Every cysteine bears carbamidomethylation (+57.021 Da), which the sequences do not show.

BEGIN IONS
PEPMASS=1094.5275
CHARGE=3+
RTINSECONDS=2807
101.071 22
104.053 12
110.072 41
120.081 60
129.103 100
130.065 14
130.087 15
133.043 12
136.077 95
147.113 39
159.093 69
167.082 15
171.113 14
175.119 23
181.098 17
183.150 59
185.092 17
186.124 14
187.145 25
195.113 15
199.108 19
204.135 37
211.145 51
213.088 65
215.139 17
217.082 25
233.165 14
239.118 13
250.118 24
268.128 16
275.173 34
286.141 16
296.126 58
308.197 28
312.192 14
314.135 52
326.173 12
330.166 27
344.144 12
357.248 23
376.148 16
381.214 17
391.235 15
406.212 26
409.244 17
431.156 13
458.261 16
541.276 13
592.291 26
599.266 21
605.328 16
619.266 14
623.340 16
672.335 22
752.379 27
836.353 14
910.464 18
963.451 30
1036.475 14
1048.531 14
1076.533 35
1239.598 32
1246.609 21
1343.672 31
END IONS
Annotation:
129.103: y1-H2O
136.077: imm. Y
159.093: imm. W
120.081: imm. F
296.126: int(PDT-H2O)
314.135: int(PDT)
147.113: y1
204.135: y2
1076.533: b9
275.173: y3
1239.598: b10
1343.672: y12
963.451: b8
308.197: int(PPL)
330.166: int(SEL)
592.291: y5
406.212: y4
672.335: y12^2+
101.071: imm. Q
1246.609: y11
599.266: int(PDTIGD)
199.108: b2-NH3
409.244: int(TPPL)
458.261: b4
286.141: int(IGD)
376.148: int(YPD)
605.328: b5
623.340: int(PPLTVD)
130.087: y1-NH3
186.124: y2-H2O
1036.475: y9
312.192: int(PLT)
1048.531: a9
836.353: y7
431.156: int(DEW)
104.053: imm. M
344.144: int(DDL)
First choice: KSELFQDDLYPDTIGDTPPLTVDEWMAGK [high, 99%]
Chemical formula: C147H221N33O50S; Calculated monoisotopic mass: 3280.5486 Da; Intensity explained: 64%; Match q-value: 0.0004; Order not shown by the fragments: K1-L4, Q6-D8, P11-T17, P19-L20, T21-V22, D23-E24

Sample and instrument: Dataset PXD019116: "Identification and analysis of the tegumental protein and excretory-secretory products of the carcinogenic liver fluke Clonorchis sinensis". Species in the dataset: Rattus norvegicus and Clonorchis sinensis. Conditions of this sample: time: adult stage. Proteolysis was carried out with trypsin. Data were collected on LTQ Orbitrap Elite.